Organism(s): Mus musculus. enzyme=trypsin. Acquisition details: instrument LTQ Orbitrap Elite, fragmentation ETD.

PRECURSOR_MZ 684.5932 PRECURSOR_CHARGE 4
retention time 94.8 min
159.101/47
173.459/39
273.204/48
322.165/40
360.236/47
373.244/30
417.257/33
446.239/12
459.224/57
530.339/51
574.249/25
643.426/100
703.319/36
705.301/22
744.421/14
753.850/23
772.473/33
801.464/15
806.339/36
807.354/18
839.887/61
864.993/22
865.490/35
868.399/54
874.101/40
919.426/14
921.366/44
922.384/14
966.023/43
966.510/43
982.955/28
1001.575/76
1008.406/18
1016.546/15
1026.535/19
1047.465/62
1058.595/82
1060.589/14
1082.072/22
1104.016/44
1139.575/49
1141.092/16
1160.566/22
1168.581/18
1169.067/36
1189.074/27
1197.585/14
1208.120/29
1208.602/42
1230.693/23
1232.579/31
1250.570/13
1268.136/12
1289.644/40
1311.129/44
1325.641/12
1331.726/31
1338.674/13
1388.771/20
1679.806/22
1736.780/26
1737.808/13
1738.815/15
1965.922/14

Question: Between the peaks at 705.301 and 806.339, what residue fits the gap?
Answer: The residue mass of threonine (T) is 101.048, which matches the gap of 101.038.

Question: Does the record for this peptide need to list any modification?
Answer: No.

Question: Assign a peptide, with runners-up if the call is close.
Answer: VRSGILEQTGATTGVLQSDTMDHYR (confident, 99%)

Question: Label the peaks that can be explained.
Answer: [(159.10, "z1+"), (273.20, "c2+"), (322.17, "z2+"), (360.24, "c3+"), (417.26, "c4+"), (459.22, "z3+"), (530.34, "c5+"), (574.25, "z4+"), (643.43, "c6+"), (703.32, "z12++"), (705.30, "z5+"), (744.42, "c15++"), (753.85, "z13++"), (772.47, "c7+"), (806.34, "z6+"), (807.35, "z6+H+"), (839.89, "z15++"), (864.99, "c17++"), (865.49, "c17++ iso1"), (868.40, "z16++"), (874.10, "z24+++"), (921.37, "z7+"), (966.02, "c19++"), (982.96, "z18++"), (1001.58, "c9+"), (1008.41, "z8+"), (1016.55, "c20++"), (1047.47, "z19++"), (1058.60, "c10+"), (1082.07, "c21++"), (1104.02, "z20++"), (1139.58, "c22++"), (1160.57, "z21++"), (1189.07, "z22++"), (1208.12, "c23++"), (1230.69, "c12+"), (1232.58, "z23++"), (1289.64, "c24++"), (1331.73, "c13+"), (1388.77, "c14+")]